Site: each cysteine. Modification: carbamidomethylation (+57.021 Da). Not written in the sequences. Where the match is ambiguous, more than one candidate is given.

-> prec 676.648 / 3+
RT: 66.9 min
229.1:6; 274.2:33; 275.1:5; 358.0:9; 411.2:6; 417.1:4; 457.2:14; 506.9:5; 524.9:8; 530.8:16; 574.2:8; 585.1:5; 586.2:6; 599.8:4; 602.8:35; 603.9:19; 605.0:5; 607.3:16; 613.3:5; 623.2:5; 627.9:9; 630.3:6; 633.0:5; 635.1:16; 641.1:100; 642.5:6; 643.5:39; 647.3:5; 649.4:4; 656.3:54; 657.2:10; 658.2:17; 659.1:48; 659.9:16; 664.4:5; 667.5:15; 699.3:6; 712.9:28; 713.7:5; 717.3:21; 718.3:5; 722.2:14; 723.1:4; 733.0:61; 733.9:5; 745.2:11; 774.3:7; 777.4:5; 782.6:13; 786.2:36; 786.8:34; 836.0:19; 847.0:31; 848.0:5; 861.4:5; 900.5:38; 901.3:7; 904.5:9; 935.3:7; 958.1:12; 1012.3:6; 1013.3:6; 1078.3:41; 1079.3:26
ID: IDEVFIGSCM[+15.9949]TNIGH[+15.9949]FR
How sure: likely
Also possible: -
Fragment matches: 229.1 (b2); 358.0 (b3); 457.2 (b4); 586.2 (b5-H2O); 627.9 (y10 2+); 635.1 (b11 2+); 656.3 (y11 2+); 699.3 (b6-H2O); 712.9 (y12 2+); 717.3 (b6); 718.3 (b6 M+1); 774.3 (b7); 786.2 (y13 2+); 836.0 (y14 2+); 861.4 (b8); 900.5 (y15 2+); 958.1 (y16 2+)

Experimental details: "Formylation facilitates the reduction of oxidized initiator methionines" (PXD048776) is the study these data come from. Derived from Escherichia coli. Conditions of this sample: method: C18 nanoLC, Orbitrap Fusion Lumos, positive mode, DDA CID. Digestion enzyme: trypsin. Which fragmentation method? CID. Low-resolution MS/MS; allow 0.5 m/z on fragment masses.